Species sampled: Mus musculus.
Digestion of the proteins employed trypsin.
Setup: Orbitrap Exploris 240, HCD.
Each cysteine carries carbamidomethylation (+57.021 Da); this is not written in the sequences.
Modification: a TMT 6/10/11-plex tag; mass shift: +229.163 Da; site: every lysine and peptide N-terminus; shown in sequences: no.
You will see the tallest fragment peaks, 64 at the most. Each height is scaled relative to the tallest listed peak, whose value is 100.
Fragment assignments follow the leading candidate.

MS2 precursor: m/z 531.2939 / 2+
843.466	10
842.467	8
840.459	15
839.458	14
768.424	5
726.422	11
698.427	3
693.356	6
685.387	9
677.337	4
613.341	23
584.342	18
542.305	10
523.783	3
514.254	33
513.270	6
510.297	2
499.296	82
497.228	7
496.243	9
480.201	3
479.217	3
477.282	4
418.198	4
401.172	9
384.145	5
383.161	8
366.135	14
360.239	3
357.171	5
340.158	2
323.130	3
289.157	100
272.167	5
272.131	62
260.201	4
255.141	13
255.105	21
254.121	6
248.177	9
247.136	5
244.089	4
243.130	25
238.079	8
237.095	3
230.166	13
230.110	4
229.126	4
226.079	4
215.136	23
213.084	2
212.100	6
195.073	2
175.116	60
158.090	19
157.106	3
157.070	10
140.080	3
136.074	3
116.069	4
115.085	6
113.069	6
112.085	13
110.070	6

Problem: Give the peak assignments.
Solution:
* 175.116 = y1
* 272.167 = y2
* 584.342 = y5
* 685.387 = y6
* 677.337 = b4
* 157.106 = y1-H2O
* 158.090 = y1-NH3
* 255.141 = y2-NH3
* 542.305 = b3-CH4SO
* 613.341 = b4-CH4SO
* 726.422 = b5-CH4SO
* 499.296 = prec-CH4SO^2
* 112.085 = R-NH3 immonium
* 230.166 = tag ion

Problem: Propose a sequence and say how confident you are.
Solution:
1) M[Oxidation]TQALPR (0.99)